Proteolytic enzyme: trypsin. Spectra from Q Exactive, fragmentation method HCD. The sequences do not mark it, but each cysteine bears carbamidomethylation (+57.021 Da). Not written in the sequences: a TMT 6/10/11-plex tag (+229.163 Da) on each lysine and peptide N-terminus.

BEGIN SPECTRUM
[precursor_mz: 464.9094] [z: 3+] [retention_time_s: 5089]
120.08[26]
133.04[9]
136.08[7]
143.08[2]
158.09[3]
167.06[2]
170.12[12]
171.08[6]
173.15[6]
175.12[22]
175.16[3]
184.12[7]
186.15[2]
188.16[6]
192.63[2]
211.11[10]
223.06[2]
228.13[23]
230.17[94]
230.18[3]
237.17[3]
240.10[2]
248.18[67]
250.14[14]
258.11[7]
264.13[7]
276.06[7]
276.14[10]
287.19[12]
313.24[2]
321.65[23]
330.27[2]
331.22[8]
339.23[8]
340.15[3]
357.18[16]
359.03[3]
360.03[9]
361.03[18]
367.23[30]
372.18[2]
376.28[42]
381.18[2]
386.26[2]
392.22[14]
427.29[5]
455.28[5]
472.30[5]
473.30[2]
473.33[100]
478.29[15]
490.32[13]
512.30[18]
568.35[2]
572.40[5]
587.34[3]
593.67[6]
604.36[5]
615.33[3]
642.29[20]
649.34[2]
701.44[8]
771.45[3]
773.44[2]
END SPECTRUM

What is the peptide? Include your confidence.
HCDFNNK [98%]

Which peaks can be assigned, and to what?
376.28 y1 | 490.32 y2 | 604.36 y3 | 367.23 b1 | 184.12 b1(2+) | 264.13 b2(2+) | 642.29 b3 | 321.65 b3(2+) | 473.30 y2-NH3 | 587.34 y3-NH3 | 339.23 a1 | 120.08 immonium F | 133.04 immonium C(cam) | 230.17 whole tag

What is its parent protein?
Zinc finger protein 462 (ZNF462, Q96JM2), residues 847 to 853.

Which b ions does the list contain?
b1, b2 and b3.

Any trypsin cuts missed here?
No.